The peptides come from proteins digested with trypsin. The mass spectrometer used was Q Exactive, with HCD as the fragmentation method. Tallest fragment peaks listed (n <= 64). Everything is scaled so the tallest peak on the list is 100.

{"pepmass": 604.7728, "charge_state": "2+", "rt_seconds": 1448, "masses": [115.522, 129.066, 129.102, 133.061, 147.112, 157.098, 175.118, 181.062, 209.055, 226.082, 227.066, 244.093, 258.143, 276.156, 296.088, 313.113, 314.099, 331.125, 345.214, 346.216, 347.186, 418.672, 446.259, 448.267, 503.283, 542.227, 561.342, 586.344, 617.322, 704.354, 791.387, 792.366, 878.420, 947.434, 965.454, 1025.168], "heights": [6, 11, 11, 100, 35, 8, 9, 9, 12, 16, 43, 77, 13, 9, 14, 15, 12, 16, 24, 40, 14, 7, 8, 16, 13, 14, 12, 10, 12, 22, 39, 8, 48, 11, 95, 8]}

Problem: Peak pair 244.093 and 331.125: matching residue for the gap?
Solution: Subtraction gives 87.032, which matches the residue mass of serine (S) (87.032).

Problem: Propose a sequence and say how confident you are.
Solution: DQSSSSNGVAEK
Confidence: confident, 99%

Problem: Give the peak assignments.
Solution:
ion	m/z
y1-18	129.102
y1	147.112
internal GV	157.098
b2-18	226.082
b2-17	227.066
b2	244.093
y2-18	258.143
y2	276.156
b3-18	313.113
b3-17	314.099
b3	331.125
y4	446.259
y5	503.283
y6	617.322
y7	704.354
y8	791.387
y9	878.420
y10-18	947.434
y10	965.454